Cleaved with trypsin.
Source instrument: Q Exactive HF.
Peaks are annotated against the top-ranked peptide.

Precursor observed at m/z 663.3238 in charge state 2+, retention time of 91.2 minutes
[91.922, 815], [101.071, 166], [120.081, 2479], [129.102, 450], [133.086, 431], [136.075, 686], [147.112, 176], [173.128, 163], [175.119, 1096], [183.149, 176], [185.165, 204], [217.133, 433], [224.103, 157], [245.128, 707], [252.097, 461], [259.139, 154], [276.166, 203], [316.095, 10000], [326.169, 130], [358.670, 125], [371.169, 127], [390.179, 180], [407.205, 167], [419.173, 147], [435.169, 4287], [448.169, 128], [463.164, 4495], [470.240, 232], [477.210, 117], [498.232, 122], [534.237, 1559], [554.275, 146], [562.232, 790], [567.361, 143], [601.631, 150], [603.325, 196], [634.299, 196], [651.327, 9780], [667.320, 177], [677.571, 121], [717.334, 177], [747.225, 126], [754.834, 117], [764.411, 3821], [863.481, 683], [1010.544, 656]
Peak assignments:
175.12	y1 +R
276.17	y2 +T
407.21	y3 +M
554.28	y4 +F
651.33	y5 +P
326.17	y5(2+)
764.41	y6 +I
863.48	y7 +V
1010.54	y8 +F
316.10	b3 +[Gln->pyro-Glu]-QGM[Oxidation]
463.16	b4 +F
562.23	b5 +V
259.14	y2-NH3
390.18	y3-NH3
634.30	y5-NH3
252.10	b3-CH4SO
498.23	b5-CH4SO
435.17	a4
534.24	a5
217.13	PF-CO internal
245.13	PF internal
101.07	Imm-Q
120.08	Imm-F
Rank 1: [Gln->pyro-Glu]-QGM[Oxidation]FVIPFMTR - 99%
Monoisotopic mass: 1324.6308 Da
Bonds covered: 8 of 10
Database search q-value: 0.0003
Measured neutral mass: 1324.633 Da